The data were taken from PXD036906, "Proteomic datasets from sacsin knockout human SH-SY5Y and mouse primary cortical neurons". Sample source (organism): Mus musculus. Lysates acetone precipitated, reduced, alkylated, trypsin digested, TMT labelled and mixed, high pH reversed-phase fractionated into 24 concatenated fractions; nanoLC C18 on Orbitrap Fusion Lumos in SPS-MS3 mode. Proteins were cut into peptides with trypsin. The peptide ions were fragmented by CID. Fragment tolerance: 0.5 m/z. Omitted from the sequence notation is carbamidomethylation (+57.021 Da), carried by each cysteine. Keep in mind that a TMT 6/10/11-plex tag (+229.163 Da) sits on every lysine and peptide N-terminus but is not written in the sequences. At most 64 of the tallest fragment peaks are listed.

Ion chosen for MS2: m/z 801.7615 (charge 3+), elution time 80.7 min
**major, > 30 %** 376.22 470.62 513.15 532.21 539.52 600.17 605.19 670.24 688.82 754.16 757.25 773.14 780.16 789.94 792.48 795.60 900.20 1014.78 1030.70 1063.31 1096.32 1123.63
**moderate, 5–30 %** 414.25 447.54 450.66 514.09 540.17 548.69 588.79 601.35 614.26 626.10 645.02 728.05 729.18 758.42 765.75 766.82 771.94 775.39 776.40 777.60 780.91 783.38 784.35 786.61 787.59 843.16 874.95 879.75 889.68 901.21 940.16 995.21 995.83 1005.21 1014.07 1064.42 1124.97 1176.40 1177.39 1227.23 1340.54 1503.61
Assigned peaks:
b9-H2O++	605.19
y7	1063.31
prec-H2O+++	795.60
y6	900.20
b5	754.16
y7++	532.21
y2	513.15
y1	376.22
y16++	1030.70
y3	600.17
b16++	1014.78
y10++	688.82
b4	626.10
y6++	450.66
y7 13C	1064.42
y4	728.05
b8-H2O++	548.69
y8++	588.79
y8	1176.40
y5	843.16
y15++	995.21
b2	414.25
b10	1340.54
y6 13C	901.21
b9++	614.26
y2 13C	514.09
y3 13C	601.35
b12-H2O++	771.94
y13++	889.68
b6	940.16
b11	1503.61
y9++	645.02
y8 13C	1177.39
Interpretation: IAPDQWSSLLYGDQSHK (prob. 99%)
Mods: only the fixed ones
Elemental formula: C103[13C]8H169N25[15N]2O32
Precursor error: -0.4 ppm
Share of listed intensity explained: 53%
Bond coverage: 15 of 16
Organism: Mus musculus
Measured neutral mass: 2402.263 Da